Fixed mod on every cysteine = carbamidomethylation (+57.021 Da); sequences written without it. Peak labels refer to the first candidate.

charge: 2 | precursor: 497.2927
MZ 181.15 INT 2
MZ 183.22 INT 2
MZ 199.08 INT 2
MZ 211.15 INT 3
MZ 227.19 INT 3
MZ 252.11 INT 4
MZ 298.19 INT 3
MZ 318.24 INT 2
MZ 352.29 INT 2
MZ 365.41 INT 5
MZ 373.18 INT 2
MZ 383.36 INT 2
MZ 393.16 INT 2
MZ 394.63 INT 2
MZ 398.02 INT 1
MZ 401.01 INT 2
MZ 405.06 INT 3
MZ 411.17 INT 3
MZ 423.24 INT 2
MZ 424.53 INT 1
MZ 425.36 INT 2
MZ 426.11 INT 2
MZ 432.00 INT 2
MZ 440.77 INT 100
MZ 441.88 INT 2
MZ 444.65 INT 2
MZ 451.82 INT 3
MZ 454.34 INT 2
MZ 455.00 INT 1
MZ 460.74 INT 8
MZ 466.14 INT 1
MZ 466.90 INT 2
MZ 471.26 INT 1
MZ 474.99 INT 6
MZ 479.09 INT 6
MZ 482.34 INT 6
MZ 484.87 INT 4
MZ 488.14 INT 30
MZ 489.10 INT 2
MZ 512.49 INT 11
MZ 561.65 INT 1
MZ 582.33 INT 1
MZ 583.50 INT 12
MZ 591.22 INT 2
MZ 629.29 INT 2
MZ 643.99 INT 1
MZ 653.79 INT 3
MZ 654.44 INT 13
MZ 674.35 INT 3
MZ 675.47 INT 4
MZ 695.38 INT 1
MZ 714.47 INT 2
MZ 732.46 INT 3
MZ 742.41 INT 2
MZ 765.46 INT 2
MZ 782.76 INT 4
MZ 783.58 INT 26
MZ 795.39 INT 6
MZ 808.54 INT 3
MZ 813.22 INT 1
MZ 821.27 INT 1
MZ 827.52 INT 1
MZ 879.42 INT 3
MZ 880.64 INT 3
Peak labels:
| m/z | ion |
|---|---|
| 252.11 | y2+ +AR(+6) |
| 365.41 | y3+ +L |
| 512.49 | y4+ +F |
| 583.50 | y5+ +A |
| 654.44 | y6+ +A |
| 783.58 | y7+ +E |
| 880.64 | y8+ +P |
| 440.77 | y8++ |
| 211.15 | b2+ +LP |
| 482.34 | b5+ +EAA |
| 629.29 | b6+ +F |
| 742.41 | b7+ +L |
| 765.46 | y7-H2O+ |
| 795.39 | b8-H2O+ |
| 183.22 | a2+ |
| 454.34 | a5+ |
| 488.14 | p-H2O++ |
Candidate: LPEAAFLAR(+6) (0.99)
Formula: C40[13C]6H74N12O12
Calculated monoisotopic mass: 992.5750 Da
Mass error: -4.2 ppm
Intensity explained: 68%
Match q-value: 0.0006
Protein: Coatomer subunit beta' (Copb2, O55029)
Protein positions: 751-759
Organism: Mus musculus
Precursor neutral mass: 992.571 Da

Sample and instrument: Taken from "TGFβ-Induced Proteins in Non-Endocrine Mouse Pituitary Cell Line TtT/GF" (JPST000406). The material is from Mus musculus. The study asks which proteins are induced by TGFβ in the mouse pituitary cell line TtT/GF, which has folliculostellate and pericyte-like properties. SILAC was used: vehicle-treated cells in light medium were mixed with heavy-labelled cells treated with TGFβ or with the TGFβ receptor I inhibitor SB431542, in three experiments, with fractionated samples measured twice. Digested with trypsin. The instrument was LTQ Orbitrap. Fragment m/z values are accurate only to about 0.5.